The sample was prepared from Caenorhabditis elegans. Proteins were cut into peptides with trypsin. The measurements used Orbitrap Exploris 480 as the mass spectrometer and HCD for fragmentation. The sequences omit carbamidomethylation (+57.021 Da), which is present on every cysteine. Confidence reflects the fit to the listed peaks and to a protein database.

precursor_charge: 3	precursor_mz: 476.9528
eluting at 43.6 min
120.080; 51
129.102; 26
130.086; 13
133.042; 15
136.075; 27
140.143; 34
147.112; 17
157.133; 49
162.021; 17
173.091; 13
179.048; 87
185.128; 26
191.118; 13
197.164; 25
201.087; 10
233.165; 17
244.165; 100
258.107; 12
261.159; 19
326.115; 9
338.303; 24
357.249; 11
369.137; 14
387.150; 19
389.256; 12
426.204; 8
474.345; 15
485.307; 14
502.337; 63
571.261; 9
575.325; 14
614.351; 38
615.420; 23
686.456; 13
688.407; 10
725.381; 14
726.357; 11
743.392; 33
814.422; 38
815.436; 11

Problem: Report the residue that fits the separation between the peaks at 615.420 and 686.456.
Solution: The peaks are 71.036 apart, matching alanine (A) with residue mass 71.037.

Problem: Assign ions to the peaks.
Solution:
- y1, 147.112
- y2, 244.165
- y3, 357.249
- y4, 485.307
- y5, 614.351
- y6, 743.392
- y7, 814.422
- b3, 389.256
- b4, 502.337
- b5, 615.420
- b6, 686.456
- y1-H2O, 129.102
- y1-NH3, 130.086
- y6-H2O, 725.381
- y6-NH3, 726.357
- a4, 474.345
- internal-LA-CO, 157.133
- internal-AE-CO, 173.091
- internal-LA, 185.128
- internal-AE, 201.087
- internal-IF-CO, 233.165
- internal-EQ, 258.107
- internal-IF, 261.159
- internal-EEQ-H2O, 369.137
- internal-EEQ, 387.150
- F immonium, 120.080

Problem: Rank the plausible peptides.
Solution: KIFILAEEQLPK [0.99]

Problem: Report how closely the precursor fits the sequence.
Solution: The calculated m/z is 476.9535, so the error is -1.6 ppm.

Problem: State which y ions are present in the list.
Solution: y1, y2, y3, y4, y5, y6 and y7.

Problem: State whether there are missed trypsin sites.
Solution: Missed cleavage count: 1; located after K1.